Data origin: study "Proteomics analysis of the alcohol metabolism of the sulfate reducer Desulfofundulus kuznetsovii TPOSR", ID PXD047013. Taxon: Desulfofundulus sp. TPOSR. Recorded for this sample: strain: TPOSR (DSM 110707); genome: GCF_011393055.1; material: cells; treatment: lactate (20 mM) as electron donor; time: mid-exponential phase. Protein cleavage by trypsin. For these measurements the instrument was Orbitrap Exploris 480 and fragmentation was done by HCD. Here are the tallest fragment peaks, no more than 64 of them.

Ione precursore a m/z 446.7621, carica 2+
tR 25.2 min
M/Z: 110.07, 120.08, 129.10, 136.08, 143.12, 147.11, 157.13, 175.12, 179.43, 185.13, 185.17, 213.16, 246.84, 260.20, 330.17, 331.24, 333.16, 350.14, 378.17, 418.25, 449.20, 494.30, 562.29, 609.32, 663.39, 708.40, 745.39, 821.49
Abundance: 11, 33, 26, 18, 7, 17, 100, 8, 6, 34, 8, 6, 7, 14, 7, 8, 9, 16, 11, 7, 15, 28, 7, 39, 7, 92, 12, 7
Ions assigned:
m/z 147.11: y1 +K
m/z 260.20: y2 +L
m/z 331.24: y3 +A
m/z 494.30: y4 +Y
m/z 609.32: y5 +D
m/z 708.40: y6 +V
m/z 821.49: y7 +L
m/z 185.13: b2 +AL
m/z 562.29: b5 +VDY
m/z 129.10: y1-H2O
m/z 157.13: a2
m/z 185.17: internal-LV-CO
m/z 213.16: internal-LV
m/z 350.14: internal-DYA
m/z 378.17: internal-VDY
m/z 449.20: internal-VDYA
m/z 136.08: immonium Y
Putative peptide: ALVDYALK
Probability: 0.99
Modified residues: none
Calculated monoisotopic mass: 891.5066 Da
Error: +3.4 ppm
Backbone bonds with an ion: 7 of 7
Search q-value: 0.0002
Protein: Arginine--tRNA ligase (argS, A0A1M6KBN1)
Position in protein: 237-244
Precursor neutral mass: 891.510 Da